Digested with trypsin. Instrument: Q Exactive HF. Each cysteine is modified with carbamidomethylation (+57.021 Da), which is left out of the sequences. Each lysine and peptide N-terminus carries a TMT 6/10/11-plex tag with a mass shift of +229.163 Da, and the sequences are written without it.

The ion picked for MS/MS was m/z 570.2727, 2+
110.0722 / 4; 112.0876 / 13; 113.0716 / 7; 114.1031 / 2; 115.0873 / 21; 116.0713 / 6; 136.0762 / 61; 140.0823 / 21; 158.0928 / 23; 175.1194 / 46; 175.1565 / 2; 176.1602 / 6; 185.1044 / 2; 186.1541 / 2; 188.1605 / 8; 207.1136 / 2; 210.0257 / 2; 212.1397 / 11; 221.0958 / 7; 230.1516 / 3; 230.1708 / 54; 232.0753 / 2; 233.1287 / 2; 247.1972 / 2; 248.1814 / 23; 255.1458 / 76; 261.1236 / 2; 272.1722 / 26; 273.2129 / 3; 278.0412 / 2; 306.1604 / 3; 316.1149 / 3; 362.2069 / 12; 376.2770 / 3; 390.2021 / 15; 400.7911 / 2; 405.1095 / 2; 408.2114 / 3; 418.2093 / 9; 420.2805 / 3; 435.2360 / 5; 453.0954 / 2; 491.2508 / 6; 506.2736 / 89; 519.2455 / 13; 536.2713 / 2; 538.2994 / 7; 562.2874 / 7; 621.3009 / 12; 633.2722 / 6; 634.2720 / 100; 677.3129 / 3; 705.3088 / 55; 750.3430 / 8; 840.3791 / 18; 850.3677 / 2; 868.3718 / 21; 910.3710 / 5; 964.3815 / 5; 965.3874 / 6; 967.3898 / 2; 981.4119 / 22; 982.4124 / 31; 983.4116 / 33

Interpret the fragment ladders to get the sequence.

A neutral mass of 1138.531 Da follows from the precursor at m/z 570.2727 with charge 2+.

From the C-terminus, the y series, with water plus one proton (19.018) as its origin:
y1 175.1194: +156.1016 = R
y2 272.1722: +97.0528 = P
y3 435.2360: +163.0638 = Y
y4 506.2736: +71.0376 = A
y5 621.3009: +115.0273 = D
y6 750.3430: +129.0421 = E
Mass difference, last y ion to MH+: 389.20 = C(+57.02) with the terminal +229.16

b fragments, read from the N-terminus, starting with one proton (1.007):
b1 390.2021: +389.1948 = C(+57.02) with the terminal +229.16
b2 519.2455: +129.0434 = E
b3 634.2720: +115.0265 = D
b4 705.3088: +71.0368 = A
b5 868.3718: +163.0630 = Y
Beyond the last b ion, up to the whole peptide (MH+, less water): 253.16 = possibly P + R

The spectrum is assigned to CEDAYPR, calculated mass 1138.528 Da.

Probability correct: 99%
Explained peaks: 634.2720 b3+, 506.2736 y4+, 255.1458 y2-NH3+, 136.0762 Y immonium, 705.3088 b4+, 230.1708 whole tag, 175.1194 y1+, 272.1722 y2+, 158.0928 y1-NH3+, 868.3718 b5+, 840.3791 a5+, 390.2021 b1+, 519.2455 b2+, 112.0876 R-NH3 immonium, 362.2069 a1+, 621.3009 y5+, 418.2093 y3-NH3+, 750.3430 y6+, 491.2508 a2+, 435.2360 y3+, 677.3129 a4+, 316.1149 internal EDA, 233.1287 internal YP-CO, 850.3677 b5-H2O+, 261.1236 internal YP